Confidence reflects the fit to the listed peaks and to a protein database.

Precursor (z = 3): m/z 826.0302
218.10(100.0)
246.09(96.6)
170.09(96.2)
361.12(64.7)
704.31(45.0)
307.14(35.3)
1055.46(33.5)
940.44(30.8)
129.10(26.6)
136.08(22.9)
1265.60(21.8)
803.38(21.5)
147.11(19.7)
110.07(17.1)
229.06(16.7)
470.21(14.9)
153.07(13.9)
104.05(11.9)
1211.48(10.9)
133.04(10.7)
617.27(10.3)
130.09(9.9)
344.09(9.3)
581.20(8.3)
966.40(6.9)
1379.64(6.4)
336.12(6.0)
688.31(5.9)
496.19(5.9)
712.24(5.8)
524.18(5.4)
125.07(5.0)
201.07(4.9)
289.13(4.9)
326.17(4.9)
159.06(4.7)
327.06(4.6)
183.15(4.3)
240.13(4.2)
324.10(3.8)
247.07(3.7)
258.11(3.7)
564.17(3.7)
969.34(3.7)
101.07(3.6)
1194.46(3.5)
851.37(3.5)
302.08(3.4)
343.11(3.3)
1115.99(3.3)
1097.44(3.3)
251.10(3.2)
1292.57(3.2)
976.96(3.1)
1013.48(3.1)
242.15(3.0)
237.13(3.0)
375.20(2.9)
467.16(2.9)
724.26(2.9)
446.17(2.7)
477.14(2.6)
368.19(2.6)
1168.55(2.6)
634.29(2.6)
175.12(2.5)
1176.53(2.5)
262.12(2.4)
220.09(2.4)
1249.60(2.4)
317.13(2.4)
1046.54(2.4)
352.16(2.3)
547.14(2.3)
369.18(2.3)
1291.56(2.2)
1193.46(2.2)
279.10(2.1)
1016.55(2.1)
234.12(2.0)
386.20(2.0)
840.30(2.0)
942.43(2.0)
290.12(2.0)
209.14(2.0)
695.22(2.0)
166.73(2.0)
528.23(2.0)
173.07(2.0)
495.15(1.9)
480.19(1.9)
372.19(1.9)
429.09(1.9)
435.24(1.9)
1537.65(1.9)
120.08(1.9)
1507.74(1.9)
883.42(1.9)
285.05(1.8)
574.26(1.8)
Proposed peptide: NMDYGMQEKNPIDHVSFYC[Carbamidomethyl]K 99%
Mods: carbamidomethylation on C19 | Chemical formula: C107H158N28O34S3 | Calculated monoisotopic mass: 2475.0657 Da | Precursor mass error: +1.2 ppm | Share of listed intensity explained: 77% | Bonds covered: 18 of 19 | Neutral mass: 2475.069 Da
Peak annotations:
101.07 immonium Q
104.05 immonium M
110.07 immonium H
120.08 immonium F
129.10 y1-H2O
130.09 y1-NH3
133.04 immonium C(cam)
136.08 immonium Y
147.11 y1
209.14 HV-CO internal
218.10 a2
229.06 b2-NH3
237.13 HV internal
246.09 b2
247.07 MD internal
251.10 DY-CO internal
258.11 QE internal
279.10 DY internal
289.13 y2-H2O
290.12 y2-NH3
307.14 y2
317.13 GMQ internal
324.10 YC[Carbamidomethyl] internal
326.17 PID internal
336.12 DYG internal
343.11 b3-H2O
344.09 b3-NH3
352.16 DHV internal
361.12 b3
368.19 QEK-H2O internal
386.20 QEK internal
446.17 GMQE internal
467.16 MDYG internal
470.21 y3
480.19 YGMQ internal
496.19 a4
524.18 b4
528.23 y8++
564.17 b5-NH3
581.20 b5
617.27 y4
695.22 b6-NH3
704.31 y5
712.24 b6
803.38 y6
840.30 b7
940.44 y7
969.34 b8
976.96 y16++
1055.46 y8
1097.44 b9
1115.99 y18++
1168.55 y9
1193.46 b10-H2O
1194.46 b10-NH3
1211.48 b10
1265.60 y10
1379.64 y11
1507.74 y12

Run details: Sample source (organism): Homo sapiens. The sample: clinical group: histologically normal; time: adult; material: CD8+ T cells; extract: basic reversed-phase peptide fractionation; method: basic reversed-phase fractionation, LTQ Orbitrap Velos; fraction: 17. The fragments were produced by HCD.